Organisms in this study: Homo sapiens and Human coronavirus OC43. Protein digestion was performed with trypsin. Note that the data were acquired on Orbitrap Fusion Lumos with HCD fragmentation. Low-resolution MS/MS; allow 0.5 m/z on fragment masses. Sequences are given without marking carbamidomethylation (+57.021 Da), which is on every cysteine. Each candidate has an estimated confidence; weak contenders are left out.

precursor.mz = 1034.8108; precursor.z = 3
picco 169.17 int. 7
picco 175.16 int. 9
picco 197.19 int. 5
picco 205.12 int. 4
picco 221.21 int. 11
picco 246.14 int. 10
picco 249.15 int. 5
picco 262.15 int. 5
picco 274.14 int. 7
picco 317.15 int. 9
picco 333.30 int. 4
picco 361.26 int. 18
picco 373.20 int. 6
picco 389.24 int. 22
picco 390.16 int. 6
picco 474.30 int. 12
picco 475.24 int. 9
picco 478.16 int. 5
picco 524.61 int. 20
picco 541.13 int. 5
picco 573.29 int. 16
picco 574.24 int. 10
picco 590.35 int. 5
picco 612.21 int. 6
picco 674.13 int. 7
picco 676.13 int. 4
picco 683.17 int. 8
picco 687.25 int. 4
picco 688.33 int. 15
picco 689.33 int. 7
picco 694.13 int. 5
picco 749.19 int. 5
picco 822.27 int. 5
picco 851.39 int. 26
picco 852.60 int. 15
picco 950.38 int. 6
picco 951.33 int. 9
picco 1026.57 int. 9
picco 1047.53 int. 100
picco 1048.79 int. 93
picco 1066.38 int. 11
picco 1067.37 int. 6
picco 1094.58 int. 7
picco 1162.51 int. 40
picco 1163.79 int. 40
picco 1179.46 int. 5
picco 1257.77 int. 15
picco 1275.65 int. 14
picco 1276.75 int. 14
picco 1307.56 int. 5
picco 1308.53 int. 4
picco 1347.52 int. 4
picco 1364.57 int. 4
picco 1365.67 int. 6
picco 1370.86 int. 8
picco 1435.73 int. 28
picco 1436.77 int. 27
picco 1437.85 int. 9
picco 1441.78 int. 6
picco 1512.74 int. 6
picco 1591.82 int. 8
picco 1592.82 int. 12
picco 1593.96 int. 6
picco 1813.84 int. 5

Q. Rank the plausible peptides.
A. TFNDSEQEDLQGFGVCLDPVYDVIWR
Confidence in the match: high

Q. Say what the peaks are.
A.
1047.53 y8
1162.51 y9
1435.73 y11
1436.77 y11 isotope
851.39 y6
361.26 y2
573.29 y4
688.33 y5
1275.65 y10
474.30 y3
221.21 a2
1066.38 b9
175.16 y1
951.33 b8
1591.82 y13
1370.86 y23^2+
689.33 y5 isotope
950.38 y7
1067.37 b9 isotope
694.13 b6
249.15 b2
822.27 b7
478.16 b4
1307.56 b11
1179.46 b10
1364.57 b12
1308.53 b11 isotope
1347.52 b12-17

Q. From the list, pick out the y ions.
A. y1, y2, y3, y4, y5, y6, y7, y8, y9, y10, y11, y13 and y23.

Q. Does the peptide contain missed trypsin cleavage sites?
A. No, none.

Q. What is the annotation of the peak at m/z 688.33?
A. m/z 688.33 represents y5, namely the last 5 residues (DVIWR), charge 1+.

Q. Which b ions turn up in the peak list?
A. b2, b4, b6, b7, b8, b9, b10, b11 and b12.